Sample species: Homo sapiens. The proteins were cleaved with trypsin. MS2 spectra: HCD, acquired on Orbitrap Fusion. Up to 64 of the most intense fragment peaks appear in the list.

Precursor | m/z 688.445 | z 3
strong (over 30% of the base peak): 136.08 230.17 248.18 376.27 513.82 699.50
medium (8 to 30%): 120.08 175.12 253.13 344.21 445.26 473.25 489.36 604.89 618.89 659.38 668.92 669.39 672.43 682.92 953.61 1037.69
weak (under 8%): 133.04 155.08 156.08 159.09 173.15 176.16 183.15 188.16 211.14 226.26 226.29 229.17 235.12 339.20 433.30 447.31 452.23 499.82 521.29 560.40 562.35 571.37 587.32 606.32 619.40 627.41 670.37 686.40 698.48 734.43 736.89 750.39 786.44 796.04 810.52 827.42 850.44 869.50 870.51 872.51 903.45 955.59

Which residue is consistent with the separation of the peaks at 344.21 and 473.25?
The gap amounts to 129.04; the matching residue is glutamate (E) at residue mass 129.04.

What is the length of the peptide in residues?
12 residues in total.

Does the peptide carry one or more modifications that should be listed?
Yes, it bears a TMT 6/10/11-plex tag on the N-terminus, a TMT 6/10/11-plex tag on K5 and a TMT 6/10/11-plex tag on K12.

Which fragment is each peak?
ion	m/z
y1	376.27
y2	489.36
y4	699.50
y7	1037.69
y10++	796.04
b1	344.21
b2	473.25
b5++	513.82
b6++	562.35
b7++	618.89
b8++	682.92
y5-NH3	810.52
a2	445.26
int. PLQ	339.20
whole tag	230.17

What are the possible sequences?
[TMT6plex]-NEPVK[TMT6plex]PLQPLIK[TMT6plex] (high, 99%)